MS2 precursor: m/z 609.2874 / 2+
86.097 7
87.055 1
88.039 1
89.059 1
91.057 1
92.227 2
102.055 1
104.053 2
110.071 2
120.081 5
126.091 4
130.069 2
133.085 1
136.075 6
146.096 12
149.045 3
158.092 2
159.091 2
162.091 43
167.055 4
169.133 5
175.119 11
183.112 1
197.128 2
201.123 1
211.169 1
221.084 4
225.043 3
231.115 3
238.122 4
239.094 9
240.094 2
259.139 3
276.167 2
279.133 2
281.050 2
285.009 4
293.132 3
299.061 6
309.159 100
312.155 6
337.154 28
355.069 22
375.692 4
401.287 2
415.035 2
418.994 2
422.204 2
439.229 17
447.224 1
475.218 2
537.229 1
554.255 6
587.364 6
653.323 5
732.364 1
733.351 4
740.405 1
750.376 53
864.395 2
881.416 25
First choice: [+26.0157]-FYMPVDYTR
Reliability: 0.85
Modifications: an acetaldehyde adduct on the N-terminus
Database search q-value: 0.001
Measured neutral mass: 1216.560 Da
Stretches of unproven order: F1-Y2
Interpreted peaks: 175.119: y1, 276.167: y2, 439.229: y3, 554.255: y4, 653.323: y5, 750.376: y6, 375.692: y6^2, 881.416: y7, 337.154: b2, 158.092: y1-NH3, 259.139: y2-NH3, 422.204: y3-NH3, 537.229: y4-NH3, 732.364: y6-H2O, 733.351: y6-NH3, 864.395: y7-NH3, 146.096: a1, 309.159: a2, 169.133: internal PV-CO, 197.128: internal PV, 312.155: internal PVD, 475.218: internal PVDY, 88.039: D immonium, 104.053: M immonium, 120.081: F immonium, 136.075: Y immonium

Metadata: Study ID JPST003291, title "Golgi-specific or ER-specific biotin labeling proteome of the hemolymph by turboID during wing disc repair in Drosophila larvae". In terms of species, the sample is from Drosophila melanogaster. Experimental condition: material: larval hemolymph; genotype: fat body Mgat2-V5-TurboID (Golgi-targeted); treatment: wing disc ablation. The digest was prepared with trypsin. Acquired on Q Exactive with HCD.